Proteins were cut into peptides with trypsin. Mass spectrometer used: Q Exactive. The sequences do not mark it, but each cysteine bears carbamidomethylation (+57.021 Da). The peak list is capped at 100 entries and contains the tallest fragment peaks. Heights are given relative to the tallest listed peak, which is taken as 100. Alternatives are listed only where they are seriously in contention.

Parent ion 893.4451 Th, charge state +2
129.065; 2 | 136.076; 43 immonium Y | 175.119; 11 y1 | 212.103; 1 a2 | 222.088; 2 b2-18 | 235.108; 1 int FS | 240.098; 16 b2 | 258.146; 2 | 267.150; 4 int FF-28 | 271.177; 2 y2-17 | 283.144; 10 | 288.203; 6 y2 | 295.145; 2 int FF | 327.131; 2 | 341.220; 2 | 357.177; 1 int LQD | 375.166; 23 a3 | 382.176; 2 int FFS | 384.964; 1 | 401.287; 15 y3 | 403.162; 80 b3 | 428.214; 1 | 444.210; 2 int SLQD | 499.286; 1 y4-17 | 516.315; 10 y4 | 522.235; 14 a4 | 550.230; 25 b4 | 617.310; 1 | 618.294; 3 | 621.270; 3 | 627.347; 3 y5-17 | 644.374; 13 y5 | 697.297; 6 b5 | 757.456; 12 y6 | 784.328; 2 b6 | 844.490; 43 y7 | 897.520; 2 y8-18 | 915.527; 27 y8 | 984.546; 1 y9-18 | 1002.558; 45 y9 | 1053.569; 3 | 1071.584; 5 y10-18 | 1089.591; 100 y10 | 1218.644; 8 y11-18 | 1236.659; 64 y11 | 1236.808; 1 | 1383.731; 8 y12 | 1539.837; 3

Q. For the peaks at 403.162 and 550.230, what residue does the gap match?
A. For a gap of 147.068, the match is phenylalanine (F), with residue mass 147.068.

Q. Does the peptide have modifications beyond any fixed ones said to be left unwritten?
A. Yes, the peptide has cyclisation to pyroglutamate on the N-terminus.

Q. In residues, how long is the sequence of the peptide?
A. The peptide has 15 residues.

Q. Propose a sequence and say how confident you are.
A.
- [-17.0265]-QQYFFSSASLQDILR: 0.99